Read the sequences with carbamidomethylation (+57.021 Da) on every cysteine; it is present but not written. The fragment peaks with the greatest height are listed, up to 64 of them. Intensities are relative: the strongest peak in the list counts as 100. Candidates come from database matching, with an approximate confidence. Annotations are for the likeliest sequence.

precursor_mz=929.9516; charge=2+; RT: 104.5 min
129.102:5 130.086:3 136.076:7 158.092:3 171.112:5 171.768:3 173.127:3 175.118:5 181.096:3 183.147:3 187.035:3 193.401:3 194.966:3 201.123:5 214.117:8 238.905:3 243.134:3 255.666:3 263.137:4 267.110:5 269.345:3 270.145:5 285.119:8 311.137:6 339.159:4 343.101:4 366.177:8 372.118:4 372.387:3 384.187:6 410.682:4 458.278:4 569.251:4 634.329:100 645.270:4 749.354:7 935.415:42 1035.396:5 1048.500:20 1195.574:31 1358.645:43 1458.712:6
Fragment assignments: 136.08 [imm. Y]; 158.09 [y1-NH3]; 171.11 [int. IG]; 173.13 [int. TV-CO]; 175.12 [y1]; 201.12 [int. TV]; 214.12 [b2]; 263.14 [int. VY]; 311.14 [int. YF]; 384.19 [b4-H2O]; 634.33 [y6]; 749.35 [y7]; 935.42 [y9]; 1048.50 [y10]; 1195.57 [y11]
Interpretation: VNSTVYFIGEDPTFGGR (99%)
Modified residues: none; Molecular formula: C84H123N21O27; Mass error: -0.6 ppm; Matched intensity: 63%; Bond coverage: 7 of 16; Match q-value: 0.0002

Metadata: Source organism: Mytilus edulis. Protease: trypsin. The experiment used Q Exactive as its mass spectrometer.